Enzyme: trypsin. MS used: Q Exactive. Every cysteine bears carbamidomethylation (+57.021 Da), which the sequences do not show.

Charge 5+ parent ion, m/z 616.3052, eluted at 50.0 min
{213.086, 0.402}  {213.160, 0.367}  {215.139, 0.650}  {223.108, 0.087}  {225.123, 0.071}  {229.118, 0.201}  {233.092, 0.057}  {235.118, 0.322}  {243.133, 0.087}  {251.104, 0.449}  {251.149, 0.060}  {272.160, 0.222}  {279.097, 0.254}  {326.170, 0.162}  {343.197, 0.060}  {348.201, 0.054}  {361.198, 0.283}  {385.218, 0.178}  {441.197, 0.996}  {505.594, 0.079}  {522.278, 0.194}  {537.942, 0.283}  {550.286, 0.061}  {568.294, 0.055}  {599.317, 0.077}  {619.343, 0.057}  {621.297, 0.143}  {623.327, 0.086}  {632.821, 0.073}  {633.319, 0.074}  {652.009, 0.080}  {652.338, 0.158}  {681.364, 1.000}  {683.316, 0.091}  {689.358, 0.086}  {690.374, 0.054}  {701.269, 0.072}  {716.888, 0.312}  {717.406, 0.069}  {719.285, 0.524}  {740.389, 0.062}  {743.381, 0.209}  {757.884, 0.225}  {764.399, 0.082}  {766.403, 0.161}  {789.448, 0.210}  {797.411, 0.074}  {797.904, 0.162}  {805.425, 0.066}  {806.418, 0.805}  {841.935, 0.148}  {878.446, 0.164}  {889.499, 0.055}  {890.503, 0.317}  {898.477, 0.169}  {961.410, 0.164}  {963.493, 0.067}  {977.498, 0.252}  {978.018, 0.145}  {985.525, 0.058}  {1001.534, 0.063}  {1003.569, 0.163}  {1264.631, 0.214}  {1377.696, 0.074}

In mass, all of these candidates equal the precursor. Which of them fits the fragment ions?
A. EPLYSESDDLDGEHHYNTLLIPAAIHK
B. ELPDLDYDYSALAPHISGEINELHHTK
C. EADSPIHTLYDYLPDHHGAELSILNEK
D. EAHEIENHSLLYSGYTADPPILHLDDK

Candidate B: ELPDLDYDYSALAPHISGEINELHHTK. Matched fragment ions of the b and y series: 1 for A, 21 for B, 0 for C and 1 for D.

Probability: 0.99
Identified fragments:
| m/z | ion |
|---|---|
| 441.197 | internal PDLD |
| 806.418 | y14++ |
| 215.139 | a2+ |
| 719.285 | internal PDLDYD |
| 537.942 | y14+++ |
| 977.498 | y18++ |
| 757.884 | y13++ |
| 272.160 | internal SAL |
| 1264.631 | y11+ |
| 522.278 | y4+ |
| 385.218 | y3+ |
| 898.477 | y16++ |
| 878.446 | y7+ |
| 961.410 | b8+ |
| 326.170 | internal LPD |
| 797.904 | y14-NH3++ |
| 652.338 | y18+++ iso1 |
| 841.935 | y15++ |
| 621.297 | internal PHISGE |
| 683.316 | b6+ |
| 243.133 | b2+ |
| 689.358 | y12++ |
| 764.399 | y6+ |
| 652.009 | y18+++ |
| 505.594 | y13+++ |
| 599.317 | y16+++ |
| 633.319 | y11++ iso1 |
| 797.411 | y14-H2O++ |
| 1377.696 | y12+ |
| 632.821 | y11++ |
| 225.123 | b2-H2O+ |
| 550.286 | b5-H2O+ |
| 343.197 | internal SALA |
| 568.294 | b5+ |
| 348.201 | internal PHI |